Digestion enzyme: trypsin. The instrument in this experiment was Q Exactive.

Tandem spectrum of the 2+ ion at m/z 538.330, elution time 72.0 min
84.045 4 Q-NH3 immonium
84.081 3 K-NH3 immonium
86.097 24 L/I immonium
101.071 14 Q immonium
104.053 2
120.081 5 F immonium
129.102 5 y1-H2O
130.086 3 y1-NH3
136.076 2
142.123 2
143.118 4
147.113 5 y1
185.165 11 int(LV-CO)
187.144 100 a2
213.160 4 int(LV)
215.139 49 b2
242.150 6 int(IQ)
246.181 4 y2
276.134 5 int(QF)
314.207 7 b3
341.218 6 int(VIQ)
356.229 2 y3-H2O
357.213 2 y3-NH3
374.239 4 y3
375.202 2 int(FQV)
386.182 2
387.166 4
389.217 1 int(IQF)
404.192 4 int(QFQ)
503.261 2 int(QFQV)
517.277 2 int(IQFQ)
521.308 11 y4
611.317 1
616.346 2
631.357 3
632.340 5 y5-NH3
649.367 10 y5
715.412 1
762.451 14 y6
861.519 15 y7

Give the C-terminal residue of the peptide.
Lysine, written K.

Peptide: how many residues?
Residue count: 9.

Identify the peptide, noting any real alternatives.
TLVIQFQVK (99%)

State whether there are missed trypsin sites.
No missed sites.

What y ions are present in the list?
y1, y2, y3, y4, y5, y6 and y7.

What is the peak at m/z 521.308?
m/z 521.308, ion y4, the last 4 residues (FQVK), charge 1+.

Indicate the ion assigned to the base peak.
The peak at m/z 187.144 belongs to a2, i.e. the first 2 residues (TL), charge 1+, minus CO.